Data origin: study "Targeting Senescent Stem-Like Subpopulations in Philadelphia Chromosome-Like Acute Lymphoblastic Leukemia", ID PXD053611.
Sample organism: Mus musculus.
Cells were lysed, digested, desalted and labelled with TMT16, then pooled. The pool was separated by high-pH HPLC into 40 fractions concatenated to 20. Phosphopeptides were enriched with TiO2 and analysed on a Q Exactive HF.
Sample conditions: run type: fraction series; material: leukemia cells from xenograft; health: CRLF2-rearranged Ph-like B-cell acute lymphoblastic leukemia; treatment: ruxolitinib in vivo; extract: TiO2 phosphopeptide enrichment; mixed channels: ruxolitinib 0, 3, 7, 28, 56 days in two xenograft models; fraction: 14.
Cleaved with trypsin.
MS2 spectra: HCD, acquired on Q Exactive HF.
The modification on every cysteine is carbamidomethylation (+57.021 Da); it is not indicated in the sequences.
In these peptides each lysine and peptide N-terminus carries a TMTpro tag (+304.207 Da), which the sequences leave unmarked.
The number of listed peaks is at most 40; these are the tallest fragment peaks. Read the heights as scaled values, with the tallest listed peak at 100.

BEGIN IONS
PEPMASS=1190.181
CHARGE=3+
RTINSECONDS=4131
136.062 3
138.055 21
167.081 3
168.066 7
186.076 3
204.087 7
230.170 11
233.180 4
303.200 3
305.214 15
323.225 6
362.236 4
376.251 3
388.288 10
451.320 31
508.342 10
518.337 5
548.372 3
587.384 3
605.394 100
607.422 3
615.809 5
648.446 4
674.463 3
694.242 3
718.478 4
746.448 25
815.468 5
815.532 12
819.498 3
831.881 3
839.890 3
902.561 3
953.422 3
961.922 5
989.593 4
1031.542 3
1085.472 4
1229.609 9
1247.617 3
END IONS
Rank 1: GRLDS(ph)SEM(ox)DHS(ph)ENEDYTMSSPLPGK with an M+2 precursor
Assignment confidence: speculative, 15%
Next best: GRLDS(ph)SEM(ox)DHSENEDYT(ph)MSSPLPGK with an M+2 precursor (speculative, 10%); GRLDSS(ph)EM(ox)DHSEN(deam)EDY(ph)TMSSPLPGK with an M+1 precursor (speculative, 10%); GRLDS(ph)SEM(ox)DHSENEDY(ph)TMSSPLPGK with an M+2 precursor (speculative, 10%); none of these (tentative, 55%)
What each peak is, assuming the first: 303.20 = y3++ | 305.21 = tag ion | 362.24 = b1 | 451.32 = y1 | 508.34 = y2 | 518.34 = b2 | 587.38 = y3-H2O | 605.39 = y3 | 718.48 = y4 | 746.45 = b4 | 815.47 = b5-H3PO4 | 815.53 = y5 | 902.56 = y6 | 989.59 = y7 | 1031.54 = b7-H3PO4